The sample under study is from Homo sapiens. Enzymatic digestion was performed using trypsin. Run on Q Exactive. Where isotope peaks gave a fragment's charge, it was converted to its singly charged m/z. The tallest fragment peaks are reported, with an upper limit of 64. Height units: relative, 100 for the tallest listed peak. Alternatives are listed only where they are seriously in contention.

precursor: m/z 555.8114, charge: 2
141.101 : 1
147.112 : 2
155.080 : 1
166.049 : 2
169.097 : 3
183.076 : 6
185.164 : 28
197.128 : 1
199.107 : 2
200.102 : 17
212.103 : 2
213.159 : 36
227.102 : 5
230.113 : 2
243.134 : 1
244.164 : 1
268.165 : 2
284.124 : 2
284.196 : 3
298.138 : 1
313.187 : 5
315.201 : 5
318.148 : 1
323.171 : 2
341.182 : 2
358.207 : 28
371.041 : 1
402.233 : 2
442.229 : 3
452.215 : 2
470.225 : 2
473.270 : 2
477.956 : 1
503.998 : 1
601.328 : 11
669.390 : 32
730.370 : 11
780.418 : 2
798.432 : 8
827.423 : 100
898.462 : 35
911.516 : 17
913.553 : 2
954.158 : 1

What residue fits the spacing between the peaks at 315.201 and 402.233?
Peak-to-peak difference 87.032; matches serine (S), residue mass 87.032.

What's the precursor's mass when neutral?
1109.608 Da, where the mass equals 2 times (m/z − 1.00728).

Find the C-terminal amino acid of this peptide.
K = lysine.

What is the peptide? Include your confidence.
#1 AQLEPVASPAK (prob. 99%)

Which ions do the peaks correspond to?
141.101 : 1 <?>
147.112 : 2 <y1>
155.080 : 1 <?>
166.049 : 2 <?>
169.097 : 3 <?>
183.076 : 6 <b2-NH3>
185.164 : 28 <?>
197.128 : 1 <?>
199.107 : 2 <?>
200.102 : 17 <b2>
212.103 : 2 <?>
213.159 : 36 <?>
227.102 : 5 <?>
230.113 : 2 <?>
243.134 : 1 <?>
244.164 : 1 <?>
268.165 : 2 <int(PVA)>
284.124 : 2 <?>
284.196 : 3 <?>
298.138 : 1 <?>
313.187 : 5 <b3>
315.201 : 5 <y3>
318.148 : 1 <?>
323.171 : 2 <?>
341.182 : 2 <?>
358.207 : 28 <?>
371.041 : 1 <?>
402.233 : 2 <y4>
442.229 : 3 <b4>
452.215 : 2 <?>
470.225 : 2 <?>
473.270 : 2 <y5>
477.956 : 1 <?>
503.998 : 1 <?>
601.328 : 11 <?>
669.390 : 32 <y7>
730.370 : 11 <?>
780.418 : 2 <y8-H2O>
798.432 : 8 <y8>
827.423 : 100 <?>
898.462 : 35 <?>
911.516 : 17 <y9>
913.553 : 2 <?>
954.158 : 1 <?>

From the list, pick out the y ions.
y1, y3, y4, y5, y7, y8 and y9.